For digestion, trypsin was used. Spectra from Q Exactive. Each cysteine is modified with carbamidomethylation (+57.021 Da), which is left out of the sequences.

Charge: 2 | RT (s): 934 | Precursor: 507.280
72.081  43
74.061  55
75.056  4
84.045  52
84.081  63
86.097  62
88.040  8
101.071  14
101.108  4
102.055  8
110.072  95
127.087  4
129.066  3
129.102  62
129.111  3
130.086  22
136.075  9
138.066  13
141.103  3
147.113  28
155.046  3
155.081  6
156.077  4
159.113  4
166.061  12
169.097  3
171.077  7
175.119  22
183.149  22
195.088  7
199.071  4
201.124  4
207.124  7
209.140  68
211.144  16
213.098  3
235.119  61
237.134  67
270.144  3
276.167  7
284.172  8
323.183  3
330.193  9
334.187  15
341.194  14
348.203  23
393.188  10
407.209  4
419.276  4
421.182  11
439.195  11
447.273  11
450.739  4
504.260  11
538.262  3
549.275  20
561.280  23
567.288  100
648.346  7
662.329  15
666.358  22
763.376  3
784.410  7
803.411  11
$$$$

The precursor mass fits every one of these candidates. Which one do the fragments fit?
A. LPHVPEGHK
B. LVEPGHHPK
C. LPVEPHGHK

Choice A, LPHVPEGHK.

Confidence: 0.99
Matched peaks: 72.08 immonium V, 84.05 immonium E-H2O, 84.08 immonium K-NH3, 86.10 immonium L/I, 101.11 immonium K, 102.06 immonium E, 110.07 immonium H, 129.10 y1-H2O, 130.09 y1-NH3, 147.11 y1, 183.15 a2, 195.09 int GH, 207.12 int PH-CO, 209.14 int HV-CO, 211.14 b2, 235.12 int PH, 237.13 int HV, 284.17 y2, 323.18 y3-H2O, 330.19 b3-H2O, 334.19 int PHV, 341.19 y3, 348.20 b3, 419.28 a4, 421.18 int PEGH, 447.27 b4, 450.74 y8++, 549.28 y5-H2O, 567.29 y5, 648.35 y6-H2O, 666.36 y6, 803.41 y7